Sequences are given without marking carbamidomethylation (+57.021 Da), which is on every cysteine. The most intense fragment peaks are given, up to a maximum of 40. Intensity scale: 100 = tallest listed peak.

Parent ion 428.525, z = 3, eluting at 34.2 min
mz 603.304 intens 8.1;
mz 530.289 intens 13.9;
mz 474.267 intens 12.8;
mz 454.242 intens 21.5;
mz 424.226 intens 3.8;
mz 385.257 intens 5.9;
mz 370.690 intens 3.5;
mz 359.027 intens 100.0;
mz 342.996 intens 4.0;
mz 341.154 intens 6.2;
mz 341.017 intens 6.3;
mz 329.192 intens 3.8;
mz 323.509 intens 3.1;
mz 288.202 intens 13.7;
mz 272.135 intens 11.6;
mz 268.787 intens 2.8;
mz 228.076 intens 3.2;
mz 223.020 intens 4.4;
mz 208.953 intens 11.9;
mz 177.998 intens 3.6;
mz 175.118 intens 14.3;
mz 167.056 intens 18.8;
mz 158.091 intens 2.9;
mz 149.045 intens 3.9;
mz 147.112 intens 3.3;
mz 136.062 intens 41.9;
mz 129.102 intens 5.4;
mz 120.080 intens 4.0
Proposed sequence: RDS[Phospho]LEEGELR 0.99
Chemical formula: C48H83N16O23P
Calculated monoisotopic mass: 1282.5555 Da
Bonds covered: 5 of 9
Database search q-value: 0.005
Neutral mass: 1282.553 Da
Ions assigned: y1+ at 175.118, y2+ at 288.202, y4+ at 474.267, y5+ at 603.304, b2+ at 272.135, y1-NH3+ at 158.091, b3-H3PO4+ at 341.154, b4-H3PO4+ at 454.242

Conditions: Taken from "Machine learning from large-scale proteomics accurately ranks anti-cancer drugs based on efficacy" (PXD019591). Sample organism: Homo sapiens. Conditions of this sample: material: cancer cell line. For digestion, trypsin was used. Which instrument? Q Exactive Plus.